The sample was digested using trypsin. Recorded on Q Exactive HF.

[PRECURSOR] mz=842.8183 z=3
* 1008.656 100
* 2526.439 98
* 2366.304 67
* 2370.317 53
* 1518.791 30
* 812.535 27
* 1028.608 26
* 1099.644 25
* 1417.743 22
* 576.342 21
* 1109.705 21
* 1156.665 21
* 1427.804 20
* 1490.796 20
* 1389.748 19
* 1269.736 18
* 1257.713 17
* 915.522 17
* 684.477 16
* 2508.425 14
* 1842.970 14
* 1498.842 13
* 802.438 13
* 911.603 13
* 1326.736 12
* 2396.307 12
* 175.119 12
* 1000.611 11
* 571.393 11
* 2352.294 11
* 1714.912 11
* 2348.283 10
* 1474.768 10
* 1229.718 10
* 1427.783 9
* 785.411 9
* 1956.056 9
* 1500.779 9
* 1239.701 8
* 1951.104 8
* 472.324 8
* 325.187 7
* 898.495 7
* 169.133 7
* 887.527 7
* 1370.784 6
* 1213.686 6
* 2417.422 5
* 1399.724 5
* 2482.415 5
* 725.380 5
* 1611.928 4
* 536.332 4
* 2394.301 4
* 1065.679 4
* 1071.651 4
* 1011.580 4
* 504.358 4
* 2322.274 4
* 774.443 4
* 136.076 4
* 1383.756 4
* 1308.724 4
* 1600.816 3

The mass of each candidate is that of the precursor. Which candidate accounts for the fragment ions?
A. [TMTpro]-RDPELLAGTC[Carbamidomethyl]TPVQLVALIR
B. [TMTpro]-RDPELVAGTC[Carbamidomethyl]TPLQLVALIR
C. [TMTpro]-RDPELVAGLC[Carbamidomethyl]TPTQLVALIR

Candidate A. Matching the b and y ions to the spectrum gives 26 for A, 14 for B and 14 for C.

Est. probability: 0.99
Fragment ions: 175.119: y1; 325.187: int PVQ; 472.324: y4; 571.393: y5; 576.342: b2; 684.477: y6; 774.443: a4; 785.411: b4-NH3; 802.438: b4; 812.535: y7; 887.527: a5; 898.495: b5-NH3; 911.603: y8; 915.522: b5; 1000.611: a6; 1008.656: y9; 1011.580: b6-NH3; 1028.608: b6; 1071.651: a7; 1099.644: b7; 1109.705: y10; 1156.665: b8; 1229.718: a9; 1239.701: b9-H2O; 1257.713: b9; 1269.736: y11; 1370.784: y12; 1389.748: a10; 1399.724: b10-H2O; 1417.743: b10; 1427.804: y13; 1490.796: a11; 1498.842: y14; 1500.779: b11-H2O; 1518.791: b11; 1611.928: y15; 1714.912: b13; 1842.970: b14; 1951.104: y18; 1956.056: b15; 2526.439: precursor